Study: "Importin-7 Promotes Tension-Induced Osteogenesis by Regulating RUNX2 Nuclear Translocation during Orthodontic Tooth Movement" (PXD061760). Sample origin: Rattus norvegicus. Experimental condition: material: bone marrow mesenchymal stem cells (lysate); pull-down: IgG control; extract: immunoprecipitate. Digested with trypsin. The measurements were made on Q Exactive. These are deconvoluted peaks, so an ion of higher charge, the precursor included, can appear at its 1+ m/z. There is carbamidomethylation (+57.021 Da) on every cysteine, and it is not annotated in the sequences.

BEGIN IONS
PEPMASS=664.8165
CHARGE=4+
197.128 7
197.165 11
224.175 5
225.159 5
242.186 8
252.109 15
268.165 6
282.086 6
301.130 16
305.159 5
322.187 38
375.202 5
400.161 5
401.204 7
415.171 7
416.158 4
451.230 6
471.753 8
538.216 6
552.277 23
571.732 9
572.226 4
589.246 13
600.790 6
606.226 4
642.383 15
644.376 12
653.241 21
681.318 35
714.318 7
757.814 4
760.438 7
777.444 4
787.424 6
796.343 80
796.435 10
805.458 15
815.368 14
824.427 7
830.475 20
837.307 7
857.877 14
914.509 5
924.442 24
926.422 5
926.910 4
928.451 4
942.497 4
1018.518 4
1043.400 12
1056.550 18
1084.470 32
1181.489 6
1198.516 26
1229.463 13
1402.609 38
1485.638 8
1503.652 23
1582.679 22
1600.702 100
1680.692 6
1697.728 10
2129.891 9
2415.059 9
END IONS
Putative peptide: KLTALDYHNPTGFNCKDETEFR
Est. probability: 0.99
Mods: only the fixed ones | Elemental formula: C116H174N32O38S | Calculated monoisotopic mass: 2655.2388 Da | Precursor mass error: -0.7 ppm | Matched intensity: 71% | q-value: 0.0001 | Precursor neutral mass: 2655.237 Da
Peak annotations: b2-H2O (224.175), b2-NH3 (225.159), b2 (242.186), internal HN (252.109), internal YH (301.130), y2-NH3 (305.159), y2 (322.187), internal TALD (401.204), internal YHN (415.171), internal DYH (416.158), y3 (451.230), b8++ (471.753), y4 (552.277), b6 (642.383), y5 (681.318), b7-H2O (787.424), y6 (796.343), y14++ (857.877), a8 (914.509), y7 (924.442), b8 (942.497), b9 (1056.550), y8 (1084.470), y9-NH3 (1181.489), y9 (1198.516), y11 (1402.609), y12-H2O (1485.638), y12 (1503.652), y13-H2O (1582.679), y13 (1600.702), y14-NH3 (1697.728), y17 (2129.891), y20 (2415.059)